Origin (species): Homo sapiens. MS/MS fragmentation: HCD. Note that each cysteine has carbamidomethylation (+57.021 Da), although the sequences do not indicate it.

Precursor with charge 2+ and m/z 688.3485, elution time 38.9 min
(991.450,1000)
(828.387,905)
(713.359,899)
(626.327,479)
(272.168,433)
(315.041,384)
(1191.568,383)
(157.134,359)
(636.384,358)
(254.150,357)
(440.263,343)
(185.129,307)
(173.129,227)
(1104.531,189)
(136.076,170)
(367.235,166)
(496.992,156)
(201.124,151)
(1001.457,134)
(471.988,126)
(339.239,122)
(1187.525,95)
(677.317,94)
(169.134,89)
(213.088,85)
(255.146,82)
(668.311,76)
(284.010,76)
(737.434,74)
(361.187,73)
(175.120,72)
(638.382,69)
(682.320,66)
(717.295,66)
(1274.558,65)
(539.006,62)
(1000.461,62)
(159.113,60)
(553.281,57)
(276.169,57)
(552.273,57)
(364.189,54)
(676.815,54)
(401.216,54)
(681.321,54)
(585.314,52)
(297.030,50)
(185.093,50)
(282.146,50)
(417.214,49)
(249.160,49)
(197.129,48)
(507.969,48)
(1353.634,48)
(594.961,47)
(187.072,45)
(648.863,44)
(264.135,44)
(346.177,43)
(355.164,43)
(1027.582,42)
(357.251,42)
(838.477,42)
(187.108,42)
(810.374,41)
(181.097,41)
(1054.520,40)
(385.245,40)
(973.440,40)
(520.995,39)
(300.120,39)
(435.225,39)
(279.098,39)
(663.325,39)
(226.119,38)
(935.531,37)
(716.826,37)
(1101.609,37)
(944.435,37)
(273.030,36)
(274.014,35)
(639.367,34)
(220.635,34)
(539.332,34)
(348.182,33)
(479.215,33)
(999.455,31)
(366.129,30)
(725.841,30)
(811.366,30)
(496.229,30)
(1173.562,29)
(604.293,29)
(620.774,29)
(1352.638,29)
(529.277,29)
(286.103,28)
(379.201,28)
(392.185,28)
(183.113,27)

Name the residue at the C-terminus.
Arginine, R.

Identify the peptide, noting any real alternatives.
1) ALSLYDSPQEPR 99%

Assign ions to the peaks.
136.076 (imm. Y), 157.134 (a2), 173.129 (int(LS-CO)), 175.120 (y1), 183.113 (int(LS-H2O)), 185.093 (int(SP)), 185.129 (b2), 201.124 (int(LS)), 226.119 (int(PQ)), 254.150 (b3-H2O), 255.146 (y2-NH3), 279.098 (int(YD)), 300.120 (int(DSP)), 346.177 (int(SLY-H2O)), 355.164 (int(PQE)), 357.251 (a4), 364.189 (int(SLY)), 366.129 (int(YDS)), 367.235 (b4-H2O), 385.245 (b4), 392.185 (int(LYD)), 401.216 (y3), 479.215 (int(SLYD)), 496.229 (y8²⁺), 529.277 (y4), 626.327 (y5), 713.359 (y6), 810.374 (y7-H2O), 811.366 (y7-NH3), 828.387 (y7), 973.440 (y8-H2O), 991.450 (y8), 1104.531 (b10), 1173.562 (y10-H2O), 1191.568 (y10)

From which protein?
Docking protein 2 (DOK2, O60496), residues 353 to 364.